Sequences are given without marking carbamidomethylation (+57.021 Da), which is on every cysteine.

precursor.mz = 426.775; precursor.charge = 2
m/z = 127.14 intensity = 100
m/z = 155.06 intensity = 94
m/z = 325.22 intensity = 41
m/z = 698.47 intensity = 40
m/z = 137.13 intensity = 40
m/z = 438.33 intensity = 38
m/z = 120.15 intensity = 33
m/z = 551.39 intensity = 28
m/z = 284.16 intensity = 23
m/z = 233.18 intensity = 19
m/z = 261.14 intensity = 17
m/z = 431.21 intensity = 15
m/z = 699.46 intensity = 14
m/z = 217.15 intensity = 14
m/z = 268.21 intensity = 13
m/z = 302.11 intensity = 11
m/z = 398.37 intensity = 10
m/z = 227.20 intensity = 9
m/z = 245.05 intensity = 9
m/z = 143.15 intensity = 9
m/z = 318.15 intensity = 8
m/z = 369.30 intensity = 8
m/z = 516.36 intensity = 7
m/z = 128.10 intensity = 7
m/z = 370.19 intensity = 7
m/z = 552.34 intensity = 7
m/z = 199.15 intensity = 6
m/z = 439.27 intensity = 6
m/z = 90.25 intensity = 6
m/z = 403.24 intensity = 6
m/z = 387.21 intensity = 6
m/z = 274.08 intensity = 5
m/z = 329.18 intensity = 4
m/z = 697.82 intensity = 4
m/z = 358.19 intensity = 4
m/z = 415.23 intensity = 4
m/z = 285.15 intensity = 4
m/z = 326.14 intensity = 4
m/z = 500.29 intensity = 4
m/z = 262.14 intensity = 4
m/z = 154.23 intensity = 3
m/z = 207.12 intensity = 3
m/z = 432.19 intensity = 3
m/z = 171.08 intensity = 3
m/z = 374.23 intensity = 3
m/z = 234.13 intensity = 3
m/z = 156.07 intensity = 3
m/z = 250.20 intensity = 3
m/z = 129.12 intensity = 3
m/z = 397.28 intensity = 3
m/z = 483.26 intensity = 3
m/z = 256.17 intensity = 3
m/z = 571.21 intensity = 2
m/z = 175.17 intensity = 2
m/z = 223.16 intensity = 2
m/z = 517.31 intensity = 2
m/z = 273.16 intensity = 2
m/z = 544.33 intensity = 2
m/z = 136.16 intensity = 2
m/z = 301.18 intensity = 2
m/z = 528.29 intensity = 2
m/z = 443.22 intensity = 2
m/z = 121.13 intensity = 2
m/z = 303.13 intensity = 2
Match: GPFLLGIK[+8.0142]
Estimated confidence: near certain
Modified residues: a heavy SILAC label on K8
Elemental formula: C36[13C]6H69N7[15N]2O9
Bond coverage: 6 of 7
Source protein: Cytoplasmic aconitate hydratase (ACO1, P21399)
Residues: 786-793
Taxon: Homo sapiens
Neutral mass: 851.535 Da
Stretches of unproven order: I7-K8
Assignments:
  120.15 imm F
  127.14 a2
  137.13 y1-H2O or b2-H2O
  155.06 b2 or y1
  250.20 y2-H2O
  268.21 y2
  274.08 a3
  284.16 b3-H2O
  302.11 b3
  325.22 y3
  387.21 a4
  397.28 b4-H2O
  398.37 y7 2+
  415.23 b4
  438.33 y4
  439.27 y4 13C
  500.29 a5
  528.29 b5
  551.39 y5
  552.34 y5 13C
  698.47 y6
  699.46 y6 13C

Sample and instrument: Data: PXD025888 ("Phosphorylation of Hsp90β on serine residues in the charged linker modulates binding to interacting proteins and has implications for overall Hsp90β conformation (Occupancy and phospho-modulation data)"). Taxon: Homo sapiens. Which instrument? Orbitrap Fusion. Low-resolution MS/MS; allow 0.5 m/z on fragment masses.